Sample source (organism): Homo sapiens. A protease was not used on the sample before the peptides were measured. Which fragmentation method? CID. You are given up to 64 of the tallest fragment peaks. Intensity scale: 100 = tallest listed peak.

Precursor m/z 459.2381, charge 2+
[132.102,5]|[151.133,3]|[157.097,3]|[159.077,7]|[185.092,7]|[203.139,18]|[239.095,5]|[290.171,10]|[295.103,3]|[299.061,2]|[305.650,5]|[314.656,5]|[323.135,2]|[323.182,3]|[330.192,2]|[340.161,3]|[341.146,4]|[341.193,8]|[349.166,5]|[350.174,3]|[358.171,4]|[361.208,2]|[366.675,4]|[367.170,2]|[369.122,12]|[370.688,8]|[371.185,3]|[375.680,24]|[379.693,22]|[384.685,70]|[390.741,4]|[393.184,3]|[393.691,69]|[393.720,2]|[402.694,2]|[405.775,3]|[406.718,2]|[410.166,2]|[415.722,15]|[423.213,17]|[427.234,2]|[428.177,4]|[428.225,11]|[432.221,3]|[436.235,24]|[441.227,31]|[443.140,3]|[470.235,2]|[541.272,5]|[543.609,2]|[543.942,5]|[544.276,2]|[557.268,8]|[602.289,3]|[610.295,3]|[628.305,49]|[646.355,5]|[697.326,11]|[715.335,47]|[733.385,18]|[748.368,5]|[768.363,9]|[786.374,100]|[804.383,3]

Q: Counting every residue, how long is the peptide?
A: 9 amino acid residues.

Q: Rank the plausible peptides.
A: {"SPSREASAL": "confident"}

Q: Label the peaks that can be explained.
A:
132.10 y1
157.10 a2
159.08 AS internal
185.09 b2
203.14 y2
290.17 y3
305.65 b6-H2O^2
314.66 b6^2
323.18 PSR-H2O internal
341.19 PSR internal
349.17 b7-H2O^2
358.17 b7^2
361.21 y4
384.69 b8-H2O^2
393.69 b8^2
406.72 y8-H2O^2
415.72 y8^2
428.23 b4
470.24 PSRE internal
541.27 PSREA internal
557.27 b5
610.30 b6-H2O
628.31 b6
646.36 y6
697.33 b7-H2O
715.34 b7
733.39 y7
768.36 b8-H2O
786.37 b8

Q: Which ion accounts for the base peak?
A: The peak at m/z 786.374 is the ion b8, which here means the first 8 residues (SPSREASA), charge 1+.